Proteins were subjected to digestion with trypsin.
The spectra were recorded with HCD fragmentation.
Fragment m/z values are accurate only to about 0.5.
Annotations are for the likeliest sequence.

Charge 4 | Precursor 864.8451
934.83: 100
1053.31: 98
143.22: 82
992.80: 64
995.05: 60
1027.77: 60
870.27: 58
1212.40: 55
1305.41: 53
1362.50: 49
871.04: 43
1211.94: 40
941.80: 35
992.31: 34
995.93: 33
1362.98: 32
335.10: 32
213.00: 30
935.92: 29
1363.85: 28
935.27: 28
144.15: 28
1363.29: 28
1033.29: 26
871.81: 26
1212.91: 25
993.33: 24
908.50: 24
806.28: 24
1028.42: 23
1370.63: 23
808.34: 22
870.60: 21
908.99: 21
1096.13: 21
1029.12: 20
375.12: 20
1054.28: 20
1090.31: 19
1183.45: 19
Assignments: 335.10: y(2)+, 1053.31: y(8)+, 806.28: y(12)++, 934.83: y(15)++, 992.80: y(16)++, 1027.77: y(17)++, 1183.45: y(20)++, 1212.40: y(21)++, 808.34: y(21)+++, 1305.41: y(23)++, 870.60: y(23)+++, 1362.50: y(24)++, 908.99: y(24)+++, 941.80: y(25)+++, 995.05: y(26)+++, 1090.31: y(29)-H2O+++, 143.22: a(1)+, 1096.13: y(29)+++ or y(18)++, 1054.28: y(8)+ isotope
Ranking:
  [+57.0215]-LSTDC[+57.0215]VDADGSSHADGAEWTRDPC[+57.0215]TAC[+57.0215]EC[+57.0215]R | 25%
  LSTD[+57.0215]C[+57.0215]VDADGSSHADGAEWTRDPC[+57.0215]TAC[+57.0215]EC[+57.0215]R | 20%
  something unlisted | 55%
These differ only in where the modification sits.
Neutral mass: 3455.351 Da